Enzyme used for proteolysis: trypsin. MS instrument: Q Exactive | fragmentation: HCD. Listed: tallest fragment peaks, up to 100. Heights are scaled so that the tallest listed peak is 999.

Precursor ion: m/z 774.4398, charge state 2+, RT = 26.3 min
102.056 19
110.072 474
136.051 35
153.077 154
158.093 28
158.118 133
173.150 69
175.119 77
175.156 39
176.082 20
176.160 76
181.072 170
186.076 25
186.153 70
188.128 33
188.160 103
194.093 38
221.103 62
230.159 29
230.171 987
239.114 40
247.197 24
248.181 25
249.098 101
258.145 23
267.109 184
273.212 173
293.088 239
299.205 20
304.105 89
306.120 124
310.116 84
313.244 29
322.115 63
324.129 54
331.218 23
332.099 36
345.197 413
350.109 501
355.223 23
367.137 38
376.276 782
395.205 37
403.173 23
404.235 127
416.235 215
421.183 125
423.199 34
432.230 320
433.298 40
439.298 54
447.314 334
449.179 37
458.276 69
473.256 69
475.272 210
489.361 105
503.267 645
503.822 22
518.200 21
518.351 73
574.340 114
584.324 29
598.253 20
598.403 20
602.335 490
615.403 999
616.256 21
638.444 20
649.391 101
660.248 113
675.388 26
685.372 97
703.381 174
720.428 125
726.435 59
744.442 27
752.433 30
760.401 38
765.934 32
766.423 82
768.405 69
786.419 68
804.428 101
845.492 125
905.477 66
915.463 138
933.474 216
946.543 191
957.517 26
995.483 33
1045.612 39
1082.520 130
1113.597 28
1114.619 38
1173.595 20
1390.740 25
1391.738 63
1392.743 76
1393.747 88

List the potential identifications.
[TMT6plex]-N[Deamidated]SAVTTEPAAK[TMT6plex]
Assignment confidence: 0.99

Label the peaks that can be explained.
376.276 y1, 447.314 y2, 518.351 y3, 615.403 y4, 744.442 y5, 845.492 y6, 946.543 y7, 1045.612 y8, 345.197 b1, 432.230 b2, 503.267 b3, 602.335 b4, 703.381 b5, 804.428 b6, 933.474 b7, 726.435 y5-H2O, 584.324 b4-H2O, 685.372 b5-H2O, 786.419 b6-H2O, 915.463 b7-H2O, 404.235 a2, 475.272 a3, 574.340 a4, 675.388 a5, 905.477 a7, 258.145 int SAV, 102.056 imm. E, 230.171 tag ion

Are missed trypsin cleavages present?
It has none.

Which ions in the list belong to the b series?
b1, b2, b3, b4, b5, b6 and b7.

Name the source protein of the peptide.
Microtubule-associated protein (Map4, A0A0G2JFH2), residues 637 to 647.